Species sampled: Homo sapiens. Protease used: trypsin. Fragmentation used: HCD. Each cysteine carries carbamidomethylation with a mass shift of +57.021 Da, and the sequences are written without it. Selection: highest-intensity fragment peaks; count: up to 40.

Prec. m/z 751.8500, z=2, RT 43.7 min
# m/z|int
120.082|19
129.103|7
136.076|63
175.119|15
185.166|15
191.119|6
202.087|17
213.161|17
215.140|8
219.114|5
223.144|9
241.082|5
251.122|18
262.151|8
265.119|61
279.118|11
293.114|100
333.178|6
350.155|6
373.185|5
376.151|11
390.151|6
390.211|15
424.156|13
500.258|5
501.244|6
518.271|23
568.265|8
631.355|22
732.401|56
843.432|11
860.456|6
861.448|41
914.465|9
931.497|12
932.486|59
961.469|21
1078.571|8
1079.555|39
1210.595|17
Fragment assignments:
175.119,y1
262.151,y2
390.211,y3
518.271,y4
631.355,y5
732.401,y6
861.448,y7
932.486,y8
1079.555,y9
1210.595,y10
293.114,b2
424.156,b3
373.185,y3-17
500.258,y4-18
501.244,y4-17
843.432,y7-18
914.465,y8-18
265.119,a2
191.119,int. FA-28
215.140,int. TL
219.114,int. FA
251.122,int. MF-28
279.118,int. MF
350.155,int. MFA
120.082,immonium F
136.076,immonium Y
First choice: YEMFAQ(+0.98)TLQQSR (confidence 99%)
Modified residues: deamidation on Q6
Molecular formula: C65H99N17O22S
Mass error: -1.1 ppm
Matched intensity: 81%
Source protein: Transitional endoplasmic reticulum ATPase (VCP, P55072)
Organism: Homo sapiens
Observed mass: 1501.685 Da
Order not fixed by the main ion series: Y1-E2